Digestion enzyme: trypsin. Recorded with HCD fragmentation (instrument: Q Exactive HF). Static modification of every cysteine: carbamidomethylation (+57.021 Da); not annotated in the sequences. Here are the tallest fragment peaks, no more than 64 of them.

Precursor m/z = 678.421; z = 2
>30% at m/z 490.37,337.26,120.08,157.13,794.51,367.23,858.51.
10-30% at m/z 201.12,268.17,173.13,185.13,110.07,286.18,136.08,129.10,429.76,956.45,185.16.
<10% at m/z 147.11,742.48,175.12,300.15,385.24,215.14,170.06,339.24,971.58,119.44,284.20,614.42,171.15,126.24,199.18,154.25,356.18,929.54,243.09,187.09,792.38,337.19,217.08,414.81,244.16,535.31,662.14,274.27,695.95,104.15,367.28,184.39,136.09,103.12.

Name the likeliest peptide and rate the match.
1. AITVIPM(ox)AIGILK: high, 99%

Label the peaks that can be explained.
129.10: y1-H2O | 147.11: y1 | 157.13: a2 | 185.13: b2 | 268.17: b3-H2O | 284.20: internal IGI | 286.18: b3 | 367.23: b4-H2O | 385.24: b4 | 429.76: y8++ | 614.42: y6 | 794.51: y8-CH4SO | 858.51: y8 | 971.58: y9

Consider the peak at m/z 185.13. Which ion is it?
You are looking at b2 at m/z 185.13, which corresponds to the first 2 residues (AI), charge 1+.

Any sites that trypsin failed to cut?
Count: 0.

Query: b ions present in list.
b2, b3 and b4.

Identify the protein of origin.
Osiris 19, isoform A (Osi19, Q9VI06), residues 180 to 192.